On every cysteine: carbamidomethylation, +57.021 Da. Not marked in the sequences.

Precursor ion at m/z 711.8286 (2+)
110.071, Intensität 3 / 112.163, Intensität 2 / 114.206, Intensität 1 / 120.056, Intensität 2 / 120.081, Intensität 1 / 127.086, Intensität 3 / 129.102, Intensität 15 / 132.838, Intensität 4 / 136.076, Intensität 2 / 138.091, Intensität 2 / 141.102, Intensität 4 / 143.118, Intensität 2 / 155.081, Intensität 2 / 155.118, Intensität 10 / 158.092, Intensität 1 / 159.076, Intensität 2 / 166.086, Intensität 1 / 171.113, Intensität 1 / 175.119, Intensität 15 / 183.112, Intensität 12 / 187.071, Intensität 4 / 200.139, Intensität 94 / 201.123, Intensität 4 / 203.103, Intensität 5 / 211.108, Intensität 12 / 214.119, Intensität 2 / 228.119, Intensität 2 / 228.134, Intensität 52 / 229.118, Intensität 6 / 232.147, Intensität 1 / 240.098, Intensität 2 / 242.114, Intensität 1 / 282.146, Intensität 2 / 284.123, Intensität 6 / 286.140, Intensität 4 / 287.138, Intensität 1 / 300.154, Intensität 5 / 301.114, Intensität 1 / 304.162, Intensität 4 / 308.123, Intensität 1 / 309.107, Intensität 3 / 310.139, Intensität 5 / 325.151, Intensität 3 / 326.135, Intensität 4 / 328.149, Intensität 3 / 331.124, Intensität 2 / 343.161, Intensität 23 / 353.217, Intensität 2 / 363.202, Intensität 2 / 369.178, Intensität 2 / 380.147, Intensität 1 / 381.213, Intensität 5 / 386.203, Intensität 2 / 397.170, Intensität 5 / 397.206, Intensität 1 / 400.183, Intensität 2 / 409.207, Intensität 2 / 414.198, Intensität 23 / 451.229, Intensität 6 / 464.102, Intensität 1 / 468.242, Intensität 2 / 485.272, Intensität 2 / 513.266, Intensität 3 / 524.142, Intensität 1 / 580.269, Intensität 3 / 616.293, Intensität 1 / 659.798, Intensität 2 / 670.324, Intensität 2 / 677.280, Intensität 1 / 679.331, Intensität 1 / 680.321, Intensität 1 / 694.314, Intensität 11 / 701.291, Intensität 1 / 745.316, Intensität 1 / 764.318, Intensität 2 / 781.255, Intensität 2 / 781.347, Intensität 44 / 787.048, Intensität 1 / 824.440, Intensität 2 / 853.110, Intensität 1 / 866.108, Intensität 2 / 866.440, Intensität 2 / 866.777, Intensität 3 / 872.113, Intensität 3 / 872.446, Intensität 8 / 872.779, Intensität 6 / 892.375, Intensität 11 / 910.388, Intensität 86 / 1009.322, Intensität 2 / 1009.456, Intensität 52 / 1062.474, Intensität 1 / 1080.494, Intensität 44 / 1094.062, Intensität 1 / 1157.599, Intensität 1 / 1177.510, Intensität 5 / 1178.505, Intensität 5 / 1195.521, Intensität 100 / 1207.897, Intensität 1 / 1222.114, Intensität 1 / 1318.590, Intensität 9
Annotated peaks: y1 +R = 175.12 | y2 +E = 304.16 | y3 +F = 451.23 | y4 +E = 580.27 | y5 +N = 694.31 | y6 +S = 781.35 | y7 +E = 910.39 | y8 +V = 1009.46 | y9 +A = 1080.49 | y10 +D = 1195.52 | b2 +NL = 228.13 | b3 +D = 343.16 | b4 +A = 414.20 | b5 +V = 513.27 | y1-17 = 158.09 | y2-17 = 287.14 | y6-17 = 764.32 | y7-18 = 892.38 | y9-18 = 1062.47 | y10-18 = 1177.51 | b2-17 = 211.11 | b3-18 = 325.15 | b3-17 = 326.14 | b4-17 = 397.17 | a2 = 200.14 | a4 = 386.20 | a5 = 485.27 | int(AV-28) = 143.12 | int(DA-28) = 159.08 | int(AV) = 171.11 | int(DA) = 187.07 | int(LD-28) = 201.12 | int(LD) = 229.12 | int(DAV) = 286.14 | int(LDA) = 300.15 | int(ESN) = 331.12 | imm. F = 120.08 | y10-18 iso1 = 1178.51
Rank 1: NLDAVESNEFER - 99%
Theoretical neutral mass: 1421.6423 Da
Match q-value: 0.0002
From protein: Putative gamma-glutamylcyclotransferase (BnaC06g12680D, A0A078FBA0)
Location: 77-88
Neutral mass: 1421.643 Da

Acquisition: Conditions of this sample: organism: Brassica napus; material: rapeseed protein isolate; extract: alkaline extraction, acid precipitation, soluble at pH 7.2, ultrafiltration 3 kDa. Digestion enzyme: trypsin. Spectra from Orbitrap Exploris 480, fragmentation method HCD.